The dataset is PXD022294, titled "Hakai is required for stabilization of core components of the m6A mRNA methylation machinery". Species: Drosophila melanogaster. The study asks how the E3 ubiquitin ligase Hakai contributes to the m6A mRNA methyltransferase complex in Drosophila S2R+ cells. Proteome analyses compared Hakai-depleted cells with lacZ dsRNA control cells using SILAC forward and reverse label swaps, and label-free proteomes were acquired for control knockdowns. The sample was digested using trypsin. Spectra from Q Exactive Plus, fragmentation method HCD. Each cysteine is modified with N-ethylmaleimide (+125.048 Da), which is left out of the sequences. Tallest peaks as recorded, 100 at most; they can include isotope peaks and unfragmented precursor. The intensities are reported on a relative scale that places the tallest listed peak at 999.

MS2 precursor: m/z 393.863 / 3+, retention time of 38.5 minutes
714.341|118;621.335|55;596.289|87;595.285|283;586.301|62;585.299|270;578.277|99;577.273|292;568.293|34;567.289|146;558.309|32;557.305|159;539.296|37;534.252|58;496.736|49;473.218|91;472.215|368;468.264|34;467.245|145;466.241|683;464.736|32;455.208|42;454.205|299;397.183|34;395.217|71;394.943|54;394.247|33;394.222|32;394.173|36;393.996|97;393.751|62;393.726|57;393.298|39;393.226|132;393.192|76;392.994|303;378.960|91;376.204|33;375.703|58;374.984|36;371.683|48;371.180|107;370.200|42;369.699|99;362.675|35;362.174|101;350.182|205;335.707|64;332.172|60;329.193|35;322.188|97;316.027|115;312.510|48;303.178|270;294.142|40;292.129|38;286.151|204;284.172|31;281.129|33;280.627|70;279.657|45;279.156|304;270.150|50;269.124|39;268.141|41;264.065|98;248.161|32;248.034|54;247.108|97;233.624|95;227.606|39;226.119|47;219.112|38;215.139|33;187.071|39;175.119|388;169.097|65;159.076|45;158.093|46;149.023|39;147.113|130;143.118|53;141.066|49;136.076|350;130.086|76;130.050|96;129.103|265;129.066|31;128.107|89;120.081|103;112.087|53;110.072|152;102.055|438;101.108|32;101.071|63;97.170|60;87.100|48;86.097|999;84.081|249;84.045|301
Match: EREGLEYQR
Est. probability: 99%
Mods: none | Molecular formula: C49H78N16O18 | Share of listed intensity explained: 57% | Bonds covered: 6 of 8 | Species: Drosophila melanogaster
Annotation: y1 +R (175.119), y2 +Q (303.178), y3 +Y (466.241), y3++ (233.624), y4 +E (595.285), b2 +ER (286.151), b4 +EG (472.215), b5 +L (585.299), b6 +E (714.341), y1-NH3 (158.093), y4-H2O (577.273), b2-H2O (268.141), b2-NH3 (269.124), b3-H2O (397.183), b4-H2O (454.205), b4-H2O++ (227.606), b5-H2O (567.289), a1 (102.055), a5 (557.305), internal-EG-CO (159.076), internal-EG (187.071), internal-YQ (292.129), imm E-H2O (84.045), imm L/I (86.097), imm Q (101.071), imm R-NH3 (112.087), imm Y (136.076), imm L/I M+1 (87.100), b4-H2O M+1 (455.208), y3 M+1 (467.245), b4 M+1 (473.218), a5 M+1 (558.309), b5-H2O M+1 (568.293), y4-H2O M+1 (578.277), b5 M+1 (586.301), y4 M+1 (596.289)